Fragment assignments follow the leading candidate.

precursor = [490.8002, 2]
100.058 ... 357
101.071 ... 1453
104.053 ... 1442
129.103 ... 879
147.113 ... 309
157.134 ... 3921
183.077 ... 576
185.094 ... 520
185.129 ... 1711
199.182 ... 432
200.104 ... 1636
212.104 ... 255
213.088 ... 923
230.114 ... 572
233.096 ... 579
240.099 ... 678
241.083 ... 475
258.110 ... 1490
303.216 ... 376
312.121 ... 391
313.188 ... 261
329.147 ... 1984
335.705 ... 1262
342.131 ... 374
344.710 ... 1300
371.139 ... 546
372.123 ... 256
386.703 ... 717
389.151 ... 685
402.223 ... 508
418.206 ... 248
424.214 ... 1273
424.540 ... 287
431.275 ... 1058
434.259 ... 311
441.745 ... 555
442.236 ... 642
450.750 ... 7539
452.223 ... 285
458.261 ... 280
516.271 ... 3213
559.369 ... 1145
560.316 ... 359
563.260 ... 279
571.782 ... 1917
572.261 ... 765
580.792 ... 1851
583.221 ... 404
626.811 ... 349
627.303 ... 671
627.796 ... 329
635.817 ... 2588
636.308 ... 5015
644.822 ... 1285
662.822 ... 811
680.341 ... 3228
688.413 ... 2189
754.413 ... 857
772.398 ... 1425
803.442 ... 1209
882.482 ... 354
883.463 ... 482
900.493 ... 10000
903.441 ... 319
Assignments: 147.113 y1+ +K, 754.413 y6+, 434.259 y7++ +L, 129.103 y1-H2O+, 199.182 a2+
Putative IDs: {"ILNDKHLK": 0.90}
Mods: none
Elemental formula: C44H77N13O12
Error: +4.5 ppm
Share of listed intensity explained: 3%
Cleavages seen: 3 of 7
Precursor neutral mass: 979.586 Da
Order not shown by the fragments: N3-L7

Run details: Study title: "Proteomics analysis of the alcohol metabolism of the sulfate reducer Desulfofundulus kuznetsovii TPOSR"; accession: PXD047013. Sample source (organism): Desulfofundulus sp. TPOSR. Conditions of this sample: strain: TPOSR (DSM 110707); genome: GCF_011393055.1; material: cells; treatment: lactate (20 mM) as electron donor; time: mid-exponential phase. Cleavage enzyme: trypsin. Fragment spectra were generated by HCD and measured on Orbitrap Exploris 480.